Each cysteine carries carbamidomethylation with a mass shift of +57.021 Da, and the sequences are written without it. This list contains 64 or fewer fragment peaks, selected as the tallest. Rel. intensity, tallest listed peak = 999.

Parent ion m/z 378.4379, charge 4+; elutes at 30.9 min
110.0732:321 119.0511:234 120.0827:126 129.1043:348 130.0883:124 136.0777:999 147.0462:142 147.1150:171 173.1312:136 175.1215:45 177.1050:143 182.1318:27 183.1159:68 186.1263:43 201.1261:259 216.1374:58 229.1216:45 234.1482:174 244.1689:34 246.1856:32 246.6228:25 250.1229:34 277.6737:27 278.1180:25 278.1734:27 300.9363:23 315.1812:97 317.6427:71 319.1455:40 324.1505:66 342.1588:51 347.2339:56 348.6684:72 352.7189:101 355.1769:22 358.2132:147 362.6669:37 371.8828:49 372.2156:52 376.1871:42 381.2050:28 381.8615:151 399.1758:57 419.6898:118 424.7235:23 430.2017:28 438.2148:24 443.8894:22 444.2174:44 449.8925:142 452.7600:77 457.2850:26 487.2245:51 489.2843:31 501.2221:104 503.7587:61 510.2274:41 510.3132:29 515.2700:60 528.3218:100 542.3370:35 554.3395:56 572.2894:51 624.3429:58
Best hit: YGFHGTSHNYISK
Estimated probability: 99%
Chemical formula: C69H95N19O20
Calculated monoisotopic mass: 1509.7001 Da
Intensity explained: 59%
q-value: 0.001
Organism: Brochothrix thermosphacta
Observed mass: 1509.722 Da
Annotated peaks:
110.0732 321 immonium H
119.0511 234 none
120.0827 126 immonium F
129.1043 348 y1-H2O
130.0883 124 y1-NH3
136.0777 999 immonium Y
147.0462 142 none
147.1150 171 y1
173.1312 136 internal IS-CO
175.1215 45 none
177.1050 143 none
182.1318 27 none
183.1159 68 internal IS-H2O
186.1263 43 none
201.1261 259 internal IS
216.1374 58 y2-H2O
229.1216 45 none
234.1482 174 y2
244.1689 34 none
246.1856 32 none
246.6228 25 none
250.1229 34 internal NY-CO
277.6737 27 none
278.1180 25 internal NY
278.1734 27 none
300.9363 23 none
315.1812 97 none
317.6427 71 none
319.1455 40 none
324.1505 66 none
342.1588 51 internal GFH
347.2339 56 y3
348.6684 72 none
352.7189 101 none
355.1769 22 none
358.2132 147 none
362.6669 37 none
371.8828 49 none
372.2156 52 none
376.1871 42 none
381.2050 28 y6++
381.8615 151 y10+++
399.1758 57 none
419.6898 118 none
424.7235 23 y7++
430.2017 28 none
438.2148 24 none
443.8894 22 none
444.2174 44 none
449.8925 142 y12+++
452.7600 77 none
457.2850 26 none
487.2245 51 none
489.2843 31 none
501.2221 104 b9++
503.7587 61 y9++
510.2274 41 none
510.3132 29 none
515.2700 60 none
528.3218 100 none
542.3370 35 none
554.3395 56 none
572.2894 51 y10++
624.3429 58 y5

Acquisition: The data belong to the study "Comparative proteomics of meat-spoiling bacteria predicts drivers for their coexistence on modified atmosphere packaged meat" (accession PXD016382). The sample: material: bacterial cells; medium: meat simulation medium; time: exponential growth phase. Digestion of the proteins employed trypsin. Spectra from Q Exactive HF-X, fragmentation method HCD.